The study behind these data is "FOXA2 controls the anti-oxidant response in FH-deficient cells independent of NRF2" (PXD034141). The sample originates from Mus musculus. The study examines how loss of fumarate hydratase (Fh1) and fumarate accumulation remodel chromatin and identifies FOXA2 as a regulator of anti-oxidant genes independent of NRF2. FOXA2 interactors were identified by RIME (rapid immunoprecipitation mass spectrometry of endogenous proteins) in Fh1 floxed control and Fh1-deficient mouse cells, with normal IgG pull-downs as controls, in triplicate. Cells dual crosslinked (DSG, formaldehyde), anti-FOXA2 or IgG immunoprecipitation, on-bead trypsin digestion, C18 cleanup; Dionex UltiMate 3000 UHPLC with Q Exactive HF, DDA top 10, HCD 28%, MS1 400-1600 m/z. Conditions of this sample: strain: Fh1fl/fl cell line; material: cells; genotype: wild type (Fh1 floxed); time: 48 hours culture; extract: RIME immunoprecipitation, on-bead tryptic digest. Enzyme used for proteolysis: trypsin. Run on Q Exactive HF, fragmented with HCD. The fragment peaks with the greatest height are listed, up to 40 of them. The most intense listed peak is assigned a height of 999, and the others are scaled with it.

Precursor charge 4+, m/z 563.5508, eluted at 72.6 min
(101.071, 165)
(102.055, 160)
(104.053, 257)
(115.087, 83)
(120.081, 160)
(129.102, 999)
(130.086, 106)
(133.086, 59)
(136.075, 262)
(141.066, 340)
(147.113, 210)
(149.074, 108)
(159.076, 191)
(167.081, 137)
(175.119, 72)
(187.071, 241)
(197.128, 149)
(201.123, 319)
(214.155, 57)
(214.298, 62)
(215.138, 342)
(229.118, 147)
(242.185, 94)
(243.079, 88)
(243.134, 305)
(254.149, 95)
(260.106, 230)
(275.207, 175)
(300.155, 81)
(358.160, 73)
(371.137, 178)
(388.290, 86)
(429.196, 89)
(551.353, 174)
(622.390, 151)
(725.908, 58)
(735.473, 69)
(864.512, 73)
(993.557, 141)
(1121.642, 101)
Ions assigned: y1+ +K = 147.113, y2+ +K = 275.207, y3+ +L = 388.290, y4+ +Y = 551.353, y5+ +A = 622.390, y6+ +L = 735.473, y7+ +E = 864.512, y8+ +E = 993.557, y9+ +K = 1121.642, y12++ +ESL = 725.908, b2+ +AD = 187.071, b3+ +L = 300.155, b4+ +E = 429.196, y1-H2O+ = 129.102, y1-NH3+ = 130.086, a2+ = 159.076, internal DLE = 358.160, imm. Q = 101.071, imm. E = 102.055, imm. M = 104.053, imm. Y = 136.075
Call: ADLEMQIESLKEELAYLKK
Confidence in the match: near certain, 99%
Modifications: none; Error: -3.4 ppm; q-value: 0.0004; Precursor neutral mass: 2250.174 Da